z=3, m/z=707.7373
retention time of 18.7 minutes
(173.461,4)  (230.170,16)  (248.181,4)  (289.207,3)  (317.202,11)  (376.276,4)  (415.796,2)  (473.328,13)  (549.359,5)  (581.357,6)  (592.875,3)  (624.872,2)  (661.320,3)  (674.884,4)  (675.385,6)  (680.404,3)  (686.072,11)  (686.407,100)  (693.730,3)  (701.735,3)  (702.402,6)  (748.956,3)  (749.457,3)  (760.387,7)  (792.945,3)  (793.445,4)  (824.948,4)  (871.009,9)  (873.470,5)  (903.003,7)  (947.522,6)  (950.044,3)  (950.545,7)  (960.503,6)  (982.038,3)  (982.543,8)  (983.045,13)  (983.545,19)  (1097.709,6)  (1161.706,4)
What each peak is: 376.28 = y1 +K[+229.1629], 473.33 = y2 +P, 415.80 = y3 2+ +K[+229.1629], 1161.71 = y6 +PM[+15.9949]S, 581.36 = y6 2+, 624.87 = y7 2+ +S, 903.00 = y12 2+, 317.20 = b1 +[+229.1629]-S, 661.32 = b4 +PC[+57.0215]S, 760.39 = b5 +V, 873.47 = b6 +L, 960.50 = b7 +S, 824.95 = b11 2+, 1097.71 = y6-CH4SO, 549.36 = y6-CH4SO 2+, 592.88 = y7-CH4SO 2+, 871.01 = y12-CH4SO 2+, 289.21 = a1, 686.41 = parent-CH4SO 3+, 701.74 = parent-H2O 3+, 230.17 = intact tag
First choice: [+229.1629]-SPC[+57.0215]SVLSPM[+15.9949]SK[+229.1629]PK[+229.1629] (0.99)
Modifications: a TMT 6/10/11-plex tag on the N-terminus, carbamidomethylation on C3, oxidation on M9, a TMT 6/10/11-plex tag on K11 and a TMT 6/10/11-plex tag on K13 | Calculated mass: 2120.1942 Da | Precursor mass error: -2.0 ppm | Explained intensity: 66% | Bonds covered: 8 of 12 | Protein: Ciliary microtubule inner protein 2A (CIMIP2A, Q6J272) | Location: 51-63 | Organism: Homo sapiens | Precursor neutral mass: 2120.190 Da | Residues the ladder does not order: P2-S4, P8-S10

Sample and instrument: Biological source: Homo sapiens. The sample: material: sperm from semen; clinical group: normal. The proteins underwent trypsin digestion. Spectra were recorded on Orbitrap Fusion using HCD fragmentation.